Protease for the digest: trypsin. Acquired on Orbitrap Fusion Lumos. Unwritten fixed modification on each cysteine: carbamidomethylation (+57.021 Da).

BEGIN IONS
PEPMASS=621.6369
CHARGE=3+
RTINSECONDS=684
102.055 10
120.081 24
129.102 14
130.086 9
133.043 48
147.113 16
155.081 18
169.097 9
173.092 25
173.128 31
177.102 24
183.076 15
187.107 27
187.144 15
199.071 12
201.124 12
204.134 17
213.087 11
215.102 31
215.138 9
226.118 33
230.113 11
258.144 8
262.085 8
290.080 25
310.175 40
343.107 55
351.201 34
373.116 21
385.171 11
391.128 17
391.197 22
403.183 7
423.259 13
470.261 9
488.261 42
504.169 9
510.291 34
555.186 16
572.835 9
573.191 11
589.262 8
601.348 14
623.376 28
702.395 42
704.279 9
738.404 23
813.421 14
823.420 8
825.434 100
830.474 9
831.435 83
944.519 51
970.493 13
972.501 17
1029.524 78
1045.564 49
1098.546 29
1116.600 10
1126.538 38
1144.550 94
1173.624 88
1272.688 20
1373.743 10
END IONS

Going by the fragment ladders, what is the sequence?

In neutral form, the 3+ precursor at m/z 621.6369 has a mass of 1861.889 Da.

Starting from water plus a proton (19.018), the y series reads from the C-terminus:
y1 147.113: +128.095 = K
y2 204.134: +57.021 = G
y3 351.201: +147.067 = F
y4 488.261: +137.060 = H
y5 601.348: +113.087 = L/I
y6 702.395: +101.047 = T
y7 831.435: +129.040 = E
y8 944.519: +113.084 = L/I
y9 1045.564: +101.045 = T
y10 1116.600: +71.036 = A
y11 1173.624: +57.024 = G
y12 1272.688: +99.064 = V
y13 1373.743: +101.055 = T
MH+ - last y ion: 489.15 = an unassigned stretch

Result: <489.15>TVGATLETLHFGK, incomplete where a mass is shown. Mass does not tell L from I, so L stands for either.

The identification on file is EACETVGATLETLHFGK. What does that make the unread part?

EAC[+57.0215]E accounts for the 489.15 gap (calc. 489.153).
Calculated mass 1861.888 Da; observed 1861.889 Da.

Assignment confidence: very strong, 99%
Fragment ions: 1173.62 -> y11; 831.44 -> y7; 343.11 -> b3-H2O; 944.52 -> y8; 1045.56 -> y9; 133.04 -> immonium C(cam); 488.26 -> y4; 702.40 -> y6; 351.20 -> y3; 173.13 -> TV-CO internal; 187.11 -> y2-NH3; 173.09 -> a2; 290.08 -> CE internal; 120.08 -> immonium F; 373.12 -> CET-H2O internal; 1272.69 -> y12; 204.13 -> y2; 391.13 -> CET internal; 147.11 -> y1; 183.08 -> b2-H2O; 187.14 -> TL-CO internal; 813.42 -> y7-H2O; 601.35 -> y5; 129.10 -> y1-H2O; 201.12 -> TV internal; 573.19 -> b5-H2O; 230.11 -> GAT internal; 1116.60 -> y10; 102.06 -> a1; 1373.74 -> y13; 215.14 -> TL internal; 130.09 -> y1-NH3; 262.09 -> CE-CO internal; 258.14 -> TVG internal